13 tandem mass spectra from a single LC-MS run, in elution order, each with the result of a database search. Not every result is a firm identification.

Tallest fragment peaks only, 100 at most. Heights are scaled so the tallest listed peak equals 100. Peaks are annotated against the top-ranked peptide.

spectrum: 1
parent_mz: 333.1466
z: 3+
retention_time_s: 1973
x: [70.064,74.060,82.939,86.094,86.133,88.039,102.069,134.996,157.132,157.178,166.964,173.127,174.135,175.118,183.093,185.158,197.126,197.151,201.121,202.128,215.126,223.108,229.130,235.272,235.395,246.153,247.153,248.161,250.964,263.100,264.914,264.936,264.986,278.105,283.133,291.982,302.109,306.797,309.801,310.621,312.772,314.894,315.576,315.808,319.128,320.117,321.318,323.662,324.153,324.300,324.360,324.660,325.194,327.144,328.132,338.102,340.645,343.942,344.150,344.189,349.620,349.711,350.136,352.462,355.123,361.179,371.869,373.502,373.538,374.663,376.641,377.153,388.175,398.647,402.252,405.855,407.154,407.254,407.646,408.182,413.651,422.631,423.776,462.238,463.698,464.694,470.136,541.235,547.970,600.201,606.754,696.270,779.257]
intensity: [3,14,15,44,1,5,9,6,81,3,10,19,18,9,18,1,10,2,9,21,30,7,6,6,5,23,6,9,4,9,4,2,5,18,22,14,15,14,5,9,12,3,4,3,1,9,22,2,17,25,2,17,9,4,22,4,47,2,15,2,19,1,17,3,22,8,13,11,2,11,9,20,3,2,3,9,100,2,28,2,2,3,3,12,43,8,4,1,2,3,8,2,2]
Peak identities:
- 175.118: y1
- 246.153: y2
- 361.179: y3
- 407.154: y7 2+
- 463.698: y8 2+
- 338.102: b3
- 229.130: y2-NH3
- 344.150: y3-NH3
- 398.647: y7-NH3 2+
- 157.132: a2
- 327.144: parent-H2O 3+
- 86.094: imm. L/I
- 88.039: imm. D
Best match: AIDALDDAR + a calcium ion in place of two protons (+37.947 Da) (site open)
Reliability: highly likely
Precursor neutral mass: 996.418 Da

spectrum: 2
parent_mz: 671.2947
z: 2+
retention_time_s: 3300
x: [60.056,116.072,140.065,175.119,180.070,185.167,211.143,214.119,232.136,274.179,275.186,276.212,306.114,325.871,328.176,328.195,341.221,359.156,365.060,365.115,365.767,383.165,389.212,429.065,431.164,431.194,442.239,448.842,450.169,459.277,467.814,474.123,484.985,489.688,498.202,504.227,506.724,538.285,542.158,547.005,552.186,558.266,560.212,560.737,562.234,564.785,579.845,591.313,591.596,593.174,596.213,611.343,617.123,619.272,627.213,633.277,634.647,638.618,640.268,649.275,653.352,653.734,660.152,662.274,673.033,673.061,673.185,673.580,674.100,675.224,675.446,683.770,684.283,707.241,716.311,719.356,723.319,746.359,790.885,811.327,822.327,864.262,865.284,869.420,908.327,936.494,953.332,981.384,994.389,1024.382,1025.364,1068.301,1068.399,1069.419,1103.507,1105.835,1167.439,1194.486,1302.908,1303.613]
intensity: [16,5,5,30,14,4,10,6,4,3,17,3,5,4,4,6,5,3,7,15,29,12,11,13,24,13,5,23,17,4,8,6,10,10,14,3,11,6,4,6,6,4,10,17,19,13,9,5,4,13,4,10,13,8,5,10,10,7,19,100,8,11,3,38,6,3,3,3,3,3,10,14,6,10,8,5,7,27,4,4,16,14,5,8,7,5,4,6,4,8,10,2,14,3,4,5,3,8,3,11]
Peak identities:
- 175.119: y1
- 389.212: y3
- 504.227: y4
- 633.277: y5
- 746.359: y6
- 431.194: y7 2+
- 596.213: b5
- 1068.399: b9
- 1167.439: b10
- 562.234: y9-H2O 2+
- 662.274: parent-H2O 2+
Best match: VTELDLEDDVR and a calcium ion in place of two protons (+37.947 Da), position not fixed by the fragments
Reliability: about even
Precursor neutral mass: 1340.575 Da

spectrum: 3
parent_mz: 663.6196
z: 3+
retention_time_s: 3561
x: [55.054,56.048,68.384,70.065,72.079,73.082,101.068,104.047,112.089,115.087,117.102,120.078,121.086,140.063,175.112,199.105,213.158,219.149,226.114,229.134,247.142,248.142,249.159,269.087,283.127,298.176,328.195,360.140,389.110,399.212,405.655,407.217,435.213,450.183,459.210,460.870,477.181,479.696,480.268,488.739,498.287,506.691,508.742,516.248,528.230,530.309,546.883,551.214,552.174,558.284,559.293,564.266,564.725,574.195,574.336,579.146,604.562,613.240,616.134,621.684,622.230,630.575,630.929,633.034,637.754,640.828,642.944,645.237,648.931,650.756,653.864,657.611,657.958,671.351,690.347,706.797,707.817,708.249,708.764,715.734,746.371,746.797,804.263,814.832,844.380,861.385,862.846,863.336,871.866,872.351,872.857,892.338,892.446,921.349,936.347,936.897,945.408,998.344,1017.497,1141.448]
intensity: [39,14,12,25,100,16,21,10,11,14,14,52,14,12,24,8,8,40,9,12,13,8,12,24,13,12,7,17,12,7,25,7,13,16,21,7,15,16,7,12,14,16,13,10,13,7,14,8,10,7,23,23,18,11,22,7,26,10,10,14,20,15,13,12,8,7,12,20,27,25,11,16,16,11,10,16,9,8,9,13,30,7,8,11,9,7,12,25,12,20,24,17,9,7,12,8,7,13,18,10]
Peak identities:
- 574.336: y5
- 746.371: y7
- 1017.497: y10
- 706.797: y13 2+
- 814.832: y15 2+
- 871.866: y16 2+
- 945.408: y17 2+
- 247.142: b2
- 328.195: y3-NH3
- 671.351: y6-H2O
- 844.380: y8-NH3
- 862.846: y16-H2O 2+
- 863.336: y16-NH3 2+
- 936.897: y17-NH3 2+
- 229.134: b2-H2O
- 219.149: a2
- 657.611: parent-H2O 3+
- 657.958: parent-NH3 3+
- 72.079: imm. V
- 120.078: imm. F
- 73.082: imm. V 13C
Best match: VFNTDDLEGVDGDTQAVR plus a calcium ion in place of two protons (+37.947 Da), site not determined
Reliability: about even
Precursor neutral mass: 1987.837 Da

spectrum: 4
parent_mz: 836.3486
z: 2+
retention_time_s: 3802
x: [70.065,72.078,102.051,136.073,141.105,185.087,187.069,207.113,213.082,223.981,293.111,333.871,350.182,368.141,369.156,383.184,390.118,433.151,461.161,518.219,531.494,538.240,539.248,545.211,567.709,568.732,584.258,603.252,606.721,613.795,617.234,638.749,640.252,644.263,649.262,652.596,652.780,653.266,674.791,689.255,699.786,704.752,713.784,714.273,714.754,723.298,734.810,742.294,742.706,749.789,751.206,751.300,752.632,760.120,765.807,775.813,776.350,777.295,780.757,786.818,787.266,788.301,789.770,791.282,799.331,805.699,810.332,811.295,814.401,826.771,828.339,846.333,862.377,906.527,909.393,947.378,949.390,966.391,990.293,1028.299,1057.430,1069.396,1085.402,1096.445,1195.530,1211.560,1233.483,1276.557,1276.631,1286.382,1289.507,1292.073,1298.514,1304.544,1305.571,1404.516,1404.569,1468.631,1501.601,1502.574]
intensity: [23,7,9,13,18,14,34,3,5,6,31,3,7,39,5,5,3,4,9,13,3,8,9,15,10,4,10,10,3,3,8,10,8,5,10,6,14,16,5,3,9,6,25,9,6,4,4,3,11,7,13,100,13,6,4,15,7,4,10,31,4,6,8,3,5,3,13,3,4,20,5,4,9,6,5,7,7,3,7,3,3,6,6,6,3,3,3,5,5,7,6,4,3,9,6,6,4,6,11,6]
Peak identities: nothing assigned
Best match: unassigned
Precursor neutral mass: 1670.683 Da

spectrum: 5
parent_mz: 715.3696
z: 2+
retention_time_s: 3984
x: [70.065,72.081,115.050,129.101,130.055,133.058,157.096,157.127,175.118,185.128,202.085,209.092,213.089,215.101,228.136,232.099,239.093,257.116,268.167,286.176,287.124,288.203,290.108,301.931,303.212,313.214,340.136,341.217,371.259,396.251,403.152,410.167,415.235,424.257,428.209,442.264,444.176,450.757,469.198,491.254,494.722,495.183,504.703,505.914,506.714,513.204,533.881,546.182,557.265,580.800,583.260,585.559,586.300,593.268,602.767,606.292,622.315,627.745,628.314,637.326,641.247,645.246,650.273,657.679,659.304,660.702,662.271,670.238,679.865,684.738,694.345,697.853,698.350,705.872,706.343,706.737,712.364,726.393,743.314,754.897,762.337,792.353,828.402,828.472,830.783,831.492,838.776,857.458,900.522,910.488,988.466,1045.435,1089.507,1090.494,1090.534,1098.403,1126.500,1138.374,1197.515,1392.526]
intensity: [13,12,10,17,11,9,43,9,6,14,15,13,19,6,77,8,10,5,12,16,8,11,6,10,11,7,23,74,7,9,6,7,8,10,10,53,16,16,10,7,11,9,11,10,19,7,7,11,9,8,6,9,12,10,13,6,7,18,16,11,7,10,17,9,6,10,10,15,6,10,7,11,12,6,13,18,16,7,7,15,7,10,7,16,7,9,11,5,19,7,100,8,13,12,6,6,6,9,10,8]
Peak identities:
- 175.118: y1
- 491.254: y5
- 606.292: y6
- 792.353: y8
- 988.466: y10
- 1089.507: y11
- 637.326: y13 2+
- 157.096: b1
- 228.136: b2
- 341.217: b3
- 442.264: b4
- 659.304: y7-H2O
- 628.314: y13-H2O 2+
- 424.257: b4-H2O
- 129.101: a1
- 268.167: internal-ALT-H2O
- 286.176: internal-ALT
- 70.065: imm. P
- 72.081: imm. V
Best match: [Carbamyl]-LALTPVDADAASSR
Reliability: highly likely
Backbone bonds with an ion: 8 of 13; Precursor neutral mass: 1428.725 Da

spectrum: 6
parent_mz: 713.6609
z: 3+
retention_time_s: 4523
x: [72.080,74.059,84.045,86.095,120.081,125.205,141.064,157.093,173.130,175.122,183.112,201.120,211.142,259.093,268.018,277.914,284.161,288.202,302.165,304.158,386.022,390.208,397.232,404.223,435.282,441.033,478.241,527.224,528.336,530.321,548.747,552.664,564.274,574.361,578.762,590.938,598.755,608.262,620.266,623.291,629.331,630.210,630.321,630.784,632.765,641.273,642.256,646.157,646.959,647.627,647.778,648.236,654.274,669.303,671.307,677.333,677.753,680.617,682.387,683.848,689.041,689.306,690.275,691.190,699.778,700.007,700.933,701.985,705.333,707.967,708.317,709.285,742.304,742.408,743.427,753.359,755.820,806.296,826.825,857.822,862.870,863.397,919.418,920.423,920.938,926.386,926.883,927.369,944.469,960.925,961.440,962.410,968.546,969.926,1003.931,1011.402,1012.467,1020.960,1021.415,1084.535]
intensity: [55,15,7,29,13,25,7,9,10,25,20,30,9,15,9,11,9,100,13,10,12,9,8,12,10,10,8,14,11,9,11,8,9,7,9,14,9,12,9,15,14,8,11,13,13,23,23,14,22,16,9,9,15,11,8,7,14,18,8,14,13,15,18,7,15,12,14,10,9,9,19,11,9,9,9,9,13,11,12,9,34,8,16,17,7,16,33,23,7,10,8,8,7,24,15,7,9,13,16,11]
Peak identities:
- 175.122: y1
- 288.202: y2
- 629.331: y5
- 742.408: y6
- 944.469: y8
- 620.266: y11 2+
- 862.870: y15 2+
- 919.418: y16 2+
- 969.926: y17 2+
- 646.959: y17 3+
- 201.120: b2
- 302.165: b3
- 528.336: b5
- 960.925: y17-H2O 2+
- 961.440: y17-NH3 2+
- 183.112: b2-H2O
- 284.161: b3-H2O
- 173.130: a2
- 72.080: imm. V
- 74.059: imm. T
- 84.045: imm. E-H2O
- 86.095: imm. L/I
Best match: VTTILEENDAASDLPEDLR plus a calcium ion in place of two protons (+37.947 Da), site not determined
Reliability: highly likely
Precursor neutral mass: 2137.961 Da

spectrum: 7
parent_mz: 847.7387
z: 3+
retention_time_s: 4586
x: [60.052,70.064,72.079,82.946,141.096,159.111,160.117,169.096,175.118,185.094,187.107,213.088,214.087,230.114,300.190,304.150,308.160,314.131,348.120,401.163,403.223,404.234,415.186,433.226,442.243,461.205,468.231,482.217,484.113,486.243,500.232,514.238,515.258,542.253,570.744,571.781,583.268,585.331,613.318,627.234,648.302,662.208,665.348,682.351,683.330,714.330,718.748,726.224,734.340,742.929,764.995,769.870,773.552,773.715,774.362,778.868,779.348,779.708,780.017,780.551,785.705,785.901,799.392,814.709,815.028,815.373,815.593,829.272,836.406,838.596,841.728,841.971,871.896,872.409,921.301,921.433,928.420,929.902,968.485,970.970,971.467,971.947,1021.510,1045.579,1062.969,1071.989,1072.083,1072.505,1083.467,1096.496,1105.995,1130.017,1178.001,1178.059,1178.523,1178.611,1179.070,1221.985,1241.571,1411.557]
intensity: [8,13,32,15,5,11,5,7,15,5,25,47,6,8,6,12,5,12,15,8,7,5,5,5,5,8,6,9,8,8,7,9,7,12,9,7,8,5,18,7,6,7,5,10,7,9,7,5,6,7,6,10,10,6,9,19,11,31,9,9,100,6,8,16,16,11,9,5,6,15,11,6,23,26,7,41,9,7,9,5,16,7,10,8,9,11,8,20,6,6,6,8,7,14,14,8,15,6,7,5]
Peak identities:
- 175.118: y1
- 403.223: y3
- 968.485: y9
- 542.253: y10 2+
- 1241.571: y12
- 714.330: y13 2+
- 778.868: y14 2+
- 871.896: y15 2+
- 921.433: y16 2+
- 970.970: y17 2+
- 1021.510: y18 2+
- 1071.989: y19 2+
- 1178.059: y21 2+
- 785.705: y21 3+
- 814.709: y22 3+
- 187.107: b2
- 500.232: b5
- 169.096: b2-H2O
- 482.217: b5-H2O
- 583.268: b6-H2O
- 682.351: b7-H2O
- 159.111: a2
- 841.728: parent-H2O 3+
- 300.190: internal-TVV
- 314.131: internal-PDT
- 401.163: internal-SPDT
- 613.318: internal-PDTTVV
- 70.064: imm. P
- 72.079: imm. V
Best match: VSPDTTVVWEWTGN[Deamidated]GGTHNVVER
Reliability: almost certain
Backbone bonds with an ion: 14 of 22; Precursor neutral mass: 2540.194 Da

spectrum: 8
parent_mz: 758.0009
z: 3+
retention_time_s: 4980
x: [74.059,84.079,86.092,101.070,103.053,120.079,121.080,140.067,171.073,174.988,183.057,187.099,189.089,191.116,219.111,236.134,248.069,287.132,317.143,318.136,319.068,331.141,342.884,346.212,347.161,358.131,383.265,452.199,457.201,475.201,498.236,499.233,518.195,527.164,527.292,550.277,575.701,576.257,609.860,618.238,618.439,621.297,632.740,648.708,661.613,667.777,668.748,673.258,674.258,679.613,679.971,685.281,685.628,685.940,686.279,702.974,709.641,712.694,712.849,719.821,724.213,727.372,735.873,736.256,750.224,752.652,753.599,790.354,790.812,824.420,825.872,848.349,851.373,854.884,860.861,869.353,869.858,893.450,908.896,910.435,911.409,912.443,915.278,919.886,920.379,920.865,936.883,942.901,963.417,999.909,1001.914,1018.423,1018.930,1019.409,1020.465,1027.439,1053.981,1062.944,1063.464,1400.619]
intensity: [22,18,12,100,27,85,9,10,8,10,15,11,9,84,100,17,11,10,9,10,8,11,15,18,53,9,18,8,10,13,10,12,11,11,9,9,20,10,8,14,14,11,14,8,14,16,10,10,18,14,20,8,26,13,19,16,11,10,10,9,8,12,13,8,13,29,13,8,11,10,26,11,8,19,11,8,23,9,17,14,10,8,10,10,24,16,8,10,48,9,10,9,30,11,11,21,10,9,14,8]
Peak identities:
- 74.059: y1 2+
- 346.212: y3
- 910.435: y8
- 719.821: y12 2+
- 825.872: y14 2+
- 869.353: y15 2+
- 919.886: y16 2+
- 963.417: y17 2+
- 1027.439: y18 2+
- 1062.944: y19 2+
- 219.111: b2
- 860.861: y15-NH3 2+
- 1018.423: y18-H2O 2+
- 1018.930: y18-NH3 2+
- 191.116: a2
- 287.132: internal-AQS
- 317.143: internal-QST
- 331.141: internal-C[Carbamidomethyl]IG
- 101.070: imm. Q
- 120.079: imm. F
Best match: FAQSTSPDYDLVSC[Carbamidomethyl]IGFAQK, carrying a calcium ion in place of two protons (+37.947 Da) at an undetermined site
Reliability: less likely
Precursor neutral mass: 2270.981 Da

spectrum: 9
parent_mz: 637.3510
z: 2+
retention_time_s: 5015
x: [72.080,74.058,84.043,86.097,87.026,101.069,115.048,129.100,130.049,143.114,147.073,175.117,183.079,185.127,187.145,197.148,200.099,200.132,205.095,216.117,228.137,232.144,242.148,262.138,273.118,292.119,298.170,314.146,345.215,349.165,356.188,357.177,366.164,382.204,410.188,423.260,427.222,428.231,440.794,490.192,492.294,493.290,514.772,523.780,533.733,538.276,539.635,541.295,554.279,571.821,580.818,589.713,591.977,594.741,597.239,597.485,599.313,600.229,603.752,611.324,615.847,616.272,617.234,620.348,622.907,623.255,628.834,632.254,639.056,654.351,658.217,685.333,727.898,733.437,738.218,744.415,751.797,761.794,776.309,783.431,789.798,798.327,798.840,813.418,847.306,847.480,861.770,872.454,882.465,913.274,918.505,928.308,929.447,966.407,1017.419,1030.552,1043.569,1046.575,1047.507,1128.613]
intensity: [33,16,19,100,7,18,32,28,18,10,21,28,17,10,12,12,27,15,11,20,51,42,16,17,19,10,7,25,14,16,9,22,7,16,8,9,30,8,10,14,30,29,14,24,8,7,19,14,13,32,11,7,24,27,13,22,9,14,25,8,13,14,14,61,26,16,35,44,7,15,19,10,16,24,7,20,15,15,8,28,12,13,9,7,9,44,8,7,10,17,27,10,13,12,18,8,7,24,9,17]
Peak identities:
- 175.117: y1
- 232.144: y2
- 492.294: y4
- 620.348: y5
- 733.437: y6
- 847.480: y7
- 918.505: y8
- 1046.575: y9
- 228.137: b2
- 356.188: b3
- 427.222: b4
- 654.351: b6
- 571.821: y10-NH3 2+
- 628.834: parent-NH3 2+
- 314.146: internal-QAN
- 84.043: imm. Q-NH3
- 86.097: imm. L/I
Best match: [Carbamyl]-ALQANIQFLGR
Reliability: highly likely
Backbone bonds with an ion: 8 of 10; Precursor neutral mass: 1272.687 Da

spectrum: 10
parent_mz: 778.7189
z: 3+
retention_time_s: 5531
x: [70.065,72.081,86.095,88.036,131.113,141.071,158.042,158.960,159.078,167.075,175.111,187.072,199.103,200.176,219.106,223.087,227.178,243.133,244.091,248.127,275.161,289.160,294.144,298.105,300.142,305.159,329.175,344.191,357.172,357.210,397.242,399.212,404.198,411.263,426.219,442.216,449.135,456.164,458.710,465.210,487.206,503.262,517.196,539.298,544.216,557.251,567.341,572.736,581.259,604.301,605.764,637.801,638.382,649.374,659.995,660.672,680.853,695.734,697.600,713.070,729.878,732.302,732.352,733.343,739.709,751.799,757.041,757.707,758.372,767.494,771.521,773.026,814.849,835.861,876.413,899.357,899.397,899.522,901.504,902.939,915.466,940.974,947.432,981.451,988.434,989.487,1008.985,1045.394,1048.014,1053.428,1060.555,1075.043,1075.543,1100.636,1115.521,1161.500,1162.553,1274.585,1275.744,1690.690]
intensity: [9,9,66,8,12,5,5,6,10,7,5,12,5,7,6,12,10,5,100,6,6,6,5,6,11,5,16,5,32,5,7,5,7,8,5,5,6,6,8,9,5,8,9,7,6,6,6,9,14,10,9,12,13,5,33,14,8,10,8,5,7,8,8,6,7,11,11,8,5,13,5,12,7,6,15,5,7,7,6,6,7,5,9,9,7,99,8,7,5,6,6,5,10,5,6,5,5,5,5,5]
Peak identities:
- 289.160: y2
- 604.301: y5
- 732.352: y6
- 876.413: y8
- 947.432: y9
- 1060.555: y10
- 940.974: y17 2+
- 989.487: y18 2+
- 187.072: b2
- 244.091: b3
- 357.172: b4
- 294.144: y5-NH3 2+
- 159.078: a2
- 70.065: imm. P
- 72.081: imm. V
- 86.095: imm. L/I
Best match: DAGLPENITVEIIAGSQVTDNR and a sodium ion in place of a proton (+21.982 Da), position not fixed by the fragments
Reliability: about even
Precursor neutral mass: 2333.135 Da

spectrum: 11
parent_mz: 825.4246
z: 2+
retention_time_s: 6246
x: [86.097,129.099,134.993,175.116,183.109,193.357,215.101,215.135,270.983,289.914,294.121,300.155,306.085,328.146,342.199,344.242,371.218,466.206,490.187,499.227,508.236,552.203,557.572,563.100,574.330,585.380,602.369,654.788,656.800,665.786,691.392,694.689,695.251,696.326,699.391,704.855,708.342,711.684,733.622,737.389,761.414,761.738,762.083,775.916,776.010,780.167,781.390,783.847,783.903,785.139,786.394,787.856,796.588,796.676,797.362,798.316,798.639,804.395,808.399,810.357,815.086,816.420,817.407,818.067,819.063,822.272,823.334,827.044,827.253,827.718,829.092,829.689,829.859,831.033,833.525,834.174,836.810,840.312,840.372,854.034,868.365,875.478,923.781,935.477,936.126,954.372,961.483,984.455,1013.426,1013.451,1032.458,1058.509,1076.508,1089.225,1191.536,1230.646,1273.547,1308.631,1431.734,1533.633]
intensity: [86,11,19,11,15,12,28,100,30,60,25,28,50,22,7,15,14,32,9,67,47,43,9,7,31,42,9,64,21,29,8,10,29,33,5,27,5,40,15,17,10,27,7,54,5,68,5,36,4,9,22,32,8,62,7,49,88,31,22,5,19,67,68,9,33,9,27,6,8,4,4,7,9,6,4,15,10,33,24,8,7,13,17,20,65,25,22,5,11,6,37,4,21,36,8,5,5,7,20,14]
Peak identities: nothing assigned
Best match: no reliable match
Precursor neutral mass: 1648.835 Da

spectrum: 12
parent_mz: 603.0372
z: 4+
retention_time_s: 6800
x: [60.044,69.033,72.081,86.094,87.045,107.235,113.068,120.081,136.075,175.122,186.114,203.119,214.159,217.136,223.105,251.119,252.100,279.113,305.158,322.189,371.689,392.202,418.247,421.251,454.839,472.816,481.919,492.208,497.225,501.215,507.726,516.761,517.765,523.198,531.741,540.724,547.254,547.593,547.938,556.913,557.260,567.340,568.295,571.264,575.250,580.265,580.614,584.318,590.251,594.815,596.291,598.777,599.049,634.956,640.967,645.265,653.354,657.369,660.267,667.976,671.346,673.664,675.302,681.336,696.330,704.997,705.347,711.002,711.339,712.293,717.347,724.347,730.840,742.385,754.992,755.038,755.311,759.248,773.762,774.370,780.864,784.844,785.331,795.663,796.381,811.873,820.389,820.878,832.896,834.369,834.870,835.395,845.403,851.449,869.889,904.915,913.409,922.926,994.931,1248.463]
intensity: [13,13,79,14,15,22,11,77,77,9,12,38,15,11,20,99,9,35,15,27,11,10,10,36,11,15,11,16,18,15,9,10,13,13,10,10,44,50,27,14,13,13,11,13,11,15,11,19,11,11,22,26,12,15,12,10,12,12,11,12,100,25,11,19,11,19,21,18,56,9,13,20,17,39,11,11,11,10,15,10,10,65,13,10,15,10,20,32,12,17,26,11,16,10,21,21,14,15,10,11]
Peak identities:
- 175.122: y1
- 322.189: y2
- 421.251: y3
- 584.318: y4
- 671.346: y5
- 742.385: y6
- 371.689: y6 2+
- 780.864: y13 2+
- 711.002: y18 3+
- 279.113: b2
- 392.202: b3
- 784.844: b13 2+
- 834.369: b14 2+
- 869.889: b15 2+
- 913.409: b16 2+
- 994.931: b17 2+
- 305.158: y2-NH3
- 904.915: b16-NH3 2+
- 251.119: a2
- 598.777: parent-NH3 4+
- 60.044: imm. S
- 72.081: imm. V
- 86.094: imm. L/I
- 120.081: imm. F
- 136.075: imm. Y
- 834.870: b14 2+ 13C
Best match: FMLVDDKLPELDNVASYVFR plus a calcium ion in place of two protons (+37.947 Da), site not determined
Reliability: highly likely
Precursor neutral mass: 2408.120 Da

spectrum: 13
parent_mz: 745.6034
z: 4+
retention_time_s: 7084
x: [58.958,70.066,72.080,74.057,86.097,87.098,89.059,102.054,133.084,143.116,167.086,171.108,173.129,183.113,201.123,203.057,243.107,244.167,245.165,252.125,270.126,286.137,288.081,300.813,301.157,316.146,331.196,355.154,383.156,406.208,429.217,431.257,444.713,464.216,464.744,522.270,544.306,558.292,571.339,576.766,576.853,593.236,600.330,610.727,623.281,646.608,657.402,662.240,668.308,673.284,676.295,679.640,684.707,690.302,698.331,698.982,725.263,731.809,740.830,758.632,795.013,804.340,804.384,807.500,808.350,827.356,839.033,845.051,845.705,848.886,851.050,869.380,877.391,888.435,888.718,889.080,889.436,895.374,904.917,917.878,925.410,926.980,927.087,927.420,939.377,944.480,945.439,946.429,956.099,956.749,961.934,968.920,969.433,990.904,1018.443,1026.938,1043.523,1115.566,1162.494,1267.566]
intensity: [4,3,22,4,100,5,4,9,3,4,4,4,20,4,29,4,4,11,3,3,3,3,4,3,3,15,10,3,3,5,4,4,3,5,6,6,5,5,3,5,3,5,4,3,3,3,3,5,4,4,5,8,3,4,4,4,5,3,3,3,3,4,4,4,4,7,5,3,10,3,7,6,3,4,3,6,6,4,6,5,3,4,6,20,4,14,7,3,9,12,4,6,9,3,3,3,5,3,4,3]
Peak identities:
- 244.167: y2
- 331.196: y3
- 544.306: y5
- 657.402: y6
- 944.480: y9
- 1043.523: y10
- 522.270: y10 2+
- 827.356: y16 2+
- 201.123: b2
- 316.146: b3
- 464.216: y9-NH3 2+
- 1267.566: y25-NH3 2+
- 183.113: b2-H2O
- 173.129: a2
- 286.137: internal-DIG
- 288.081: internal-GDD
- 70.066: imm. P
- 72.080: imm. V
- 86.097: imm. L/I
- 102.054: imm. E
Best match: LSDIGIETVADLVGADAEEVGDDINVSPK and a calcium ion in place of two protons (+37.947 Da), position not fixed by the fragments
Reliability: about even
Precursor neutral mass: 2978.384 Da

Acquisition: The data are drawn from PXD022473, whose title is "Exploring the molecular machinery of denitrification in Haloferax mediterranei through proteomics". Species sampled: Haloferax mediterranei ATCC 33500. Experimental condition: strain: R-4 (ATCC 33500); material: membrane fraction (detergent micelles); genotype: wild type; treatment: anaerobic with 50 mM nitrate (denitrifying); time: 6 days anaerobic incubation; medium: 20% salt water with 0.5% yeast extract; extract: Triton X-100 solubilised membrane proteins; method: reversed-phase peptide LC, positive ESI QTOF, Auto MS/MS. Digestion enzyme: trypsin. The fragmentation method was CID.